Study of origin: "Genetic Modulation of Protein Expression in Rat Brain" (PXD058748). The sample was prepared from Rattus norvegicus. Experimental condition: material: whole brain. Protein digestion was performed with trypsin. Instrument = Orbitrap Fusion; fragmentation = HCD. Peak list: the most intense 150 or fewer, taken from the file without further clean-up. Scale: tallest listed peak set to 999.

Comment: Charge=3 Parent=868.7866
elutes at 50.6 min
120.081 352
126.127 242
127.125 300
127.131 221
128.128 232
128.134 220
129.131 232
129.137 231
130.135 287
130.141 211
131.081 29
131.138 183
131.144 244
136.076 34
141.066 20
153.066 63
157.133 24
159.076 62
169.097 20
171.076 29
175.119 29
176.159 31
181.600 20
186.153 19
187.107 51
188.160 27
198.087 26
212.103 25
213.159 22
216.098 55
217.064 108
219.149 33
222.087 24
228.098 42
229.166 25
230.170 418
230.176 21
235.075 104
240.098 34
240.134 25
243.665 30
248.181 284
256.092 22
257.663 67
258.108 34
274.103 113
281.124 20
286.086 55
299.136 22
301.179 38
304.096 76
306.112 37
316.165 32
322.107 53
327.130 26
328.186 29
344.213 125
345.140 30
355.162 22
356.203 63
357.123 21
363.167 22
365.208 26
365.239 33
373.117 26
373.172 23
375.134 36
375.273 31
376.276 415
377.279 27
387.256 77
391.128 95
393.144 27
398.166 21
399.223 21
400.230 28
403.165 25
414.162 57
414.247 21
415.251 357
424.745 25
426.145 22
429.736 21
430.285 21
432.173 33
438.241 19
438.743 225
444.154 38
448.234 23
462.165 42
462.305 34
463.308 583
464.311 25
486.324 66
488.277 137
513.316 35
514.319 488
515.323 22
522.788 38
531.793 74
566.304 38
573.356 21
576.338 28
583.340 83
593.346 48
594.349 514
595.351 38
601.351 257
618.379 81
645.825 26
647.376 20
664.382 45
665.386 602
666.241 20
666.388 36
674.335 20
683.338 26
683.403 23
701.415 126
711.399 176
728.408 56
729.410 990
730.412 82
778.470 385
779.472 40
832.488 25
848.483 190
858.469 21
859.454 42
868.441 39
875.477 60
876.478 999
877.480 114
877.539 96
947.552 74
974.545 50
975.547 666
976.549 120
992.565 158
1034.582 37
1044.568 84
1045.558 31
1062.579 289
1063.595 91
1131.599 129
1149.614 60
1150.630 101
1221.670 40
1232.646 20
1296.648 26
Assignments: 376.28 y1, 463.31 y2, 594.35 y3, 665.39 y4, 778.47 y5, 877.54 y6, 992.57 y7, 1150.63 y9, 1221.67 y10, 344.21 b1, 415.25 b2, 514.32 b3, 601.35 b4, 729.41 b5, 876.48 b6, 975.55 b7, 1062.58 b8, 1149.61 b9, 1296.65 b10, 576.34 y3-H2O, 647.38 y4-H2O, 488.28 y7-NH3++, 583.34 b4-H2O, 711.40 b5-H2O, 858.47 b6-H2O, 859.45 b6-NH3, 1044.57 b8-H2O, 1045.56 b8-NH3, 1131.60 b9-H2O, 1232.65 b10-CH4SO, 387.26 a2, 486.32 a3, 573.36 a4, 701.42 a5, 848.48 a6, 947.55 a7, 1034.58 a8, 131.08 internal SA-CO, 141.07 internal SA-H2O, 159.08 internal SA, 169.10 internal VS-H2O, 187.11 internal VS, 198.09 internal SQ-H2O, 213.16 internal VL, 216.10 internal SQ, 217.06 internal SM(ox)-H2O, 235.08 internal SM(ox), 256.09 internal SAD-H2O, 274.10 internal SAD, 304.10 internal SSM(ox)-H2O, 306.11 internal M(ox)SA, 322.11 internal SSM(ox), 328.19 internal DVL, 345.14 internal ASAD, 363.17 internal SQF, 373.17 internal SADV, 393.14 internal SM(ox)SA, 399.22 internal ADVL, 120.08 immonium F, 230.17 whole tag, 126.13 tag reporter, 127.13 tag reporter, 127.13 tag reporter, 128.13 tag reporter, 128.13 tag reporter, 129.13 tag reporter, 129.14 tag reporter, 130.14 tag reporter, 130.14 tag reporter, 131.14 tag reporter, 131.14 tag reporter, 377.28 y1 isotope, 464.31 y2 isotope, 515.32 b3 isotope, 595.35 y3 isotope, 666.39 y4 isotope, 730.41 b5 isotope, 779.47 y5 isotope, 877.48 b6 isotope, 976.55 b7 isotope
Suggested sequence: (tmt)-NAVSQFVSSM(ox)SASADVLAMSK(tmt), 0.99
Modified residues: a TMT 6/10/11-plex tag on the N-terminus, oxidation on M10 and a TMT 6/10/11-plex tag on K21 | Molecular formula: C105[13C]8H188N26[15N]2O37S2 | Monoisotopic mass: 2603.3341 Da | Error: +1.5 ppm | Share of listed intensity explained: 82% | Backbone bonds with an ion: 19 of 20 | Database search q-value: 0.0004 | Protein: Cytochrome b-c1 complex subunit Rieske, mitochondrial (Uqcrfs1, P20788) | Protein positions: 131-151 | Precursor neutral mass: 2603.338 Da